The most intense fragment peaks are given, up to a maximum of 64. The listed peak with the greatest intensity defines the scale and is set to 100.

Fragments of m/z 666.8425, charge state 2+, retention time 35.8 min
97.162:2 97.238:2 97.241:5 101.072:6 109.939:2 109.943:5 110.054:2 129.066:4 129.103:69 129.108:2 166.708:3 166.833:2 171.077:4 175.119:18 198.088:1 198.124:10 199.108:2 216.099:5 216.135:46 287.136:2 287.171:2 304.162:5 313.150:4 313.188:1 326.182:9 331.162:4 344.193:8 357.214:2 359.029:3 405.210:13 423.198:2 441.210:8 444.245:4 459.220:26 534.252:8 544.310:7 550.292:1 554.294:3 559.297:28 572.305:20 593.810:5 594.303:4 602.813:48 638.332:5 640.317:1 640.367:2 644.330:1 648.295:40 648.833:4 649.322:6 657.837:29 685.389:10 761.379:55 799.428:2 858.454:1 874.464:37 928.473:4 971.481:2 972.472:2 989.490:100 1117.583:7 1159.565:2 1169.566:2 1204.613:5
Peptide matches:
- GASKDILNETER (confidence 99%)
Elemental formula: C54H93N17O22
Bonds covered: 11 of 11
From protein: T-complex protein 1 subunit gamma (CCT3, P48605)
Order not shown by the fragments: none
Identified fragments: 101.072: a2; 129.066: b2; 175.119: y1; 198.088: b3-H2O; 198.124: internal SK-H2O; 216.099: b3; 216.135: internal SK; 287.136: y2-NH3; 287.171: internal ASK; 304.162: y2; 313.150: internal SKD-H2O; 326.182: b4-H2O; 331.162: internal SKD; 344.193: b4; 357.214: internal KDI; 405.210: y3; 441.210: b5-H2O; 444.245: internal SKDI; 459.220: b5; 534.252: y4; 544.310: a6; 550.292: y9-H2O(2+); 554.294: b6-H2O; 559.297: y9(2+); 572.305: b6; 593.810: y10-H2O(2+); 594.303: y10-NH3(2+); 602.813: y10(2+); 638.332: y11(2+); 648.295: y5; 657.837: parent-H2O(2+); 685.389: b7; 761.379: y6; 799.428: b8; 874.464: y7; 928.473: b9; 971.481: y8-H2O; 972.472: y8-NH3; 989.490: y8; 1117.583: y9; 1204.613: y10

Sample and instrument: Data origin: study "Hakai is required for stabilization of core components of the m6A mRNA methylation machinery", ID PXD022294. The sample was obtained from Drosophila melanogaster. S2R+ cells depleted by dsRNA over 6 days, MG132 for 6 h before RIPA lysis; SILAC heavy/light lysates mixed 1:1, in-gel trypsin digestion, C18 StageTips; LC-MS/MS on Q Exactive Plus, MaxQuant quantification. Sample conditions: strain: S2R+; material: cells; silac mix: Hakai knockdown (heavy) vs lacZ control knockdown (light), forward. Protein digestion was performed with trypsin. Instrument: Q Exactive Plus, HCD.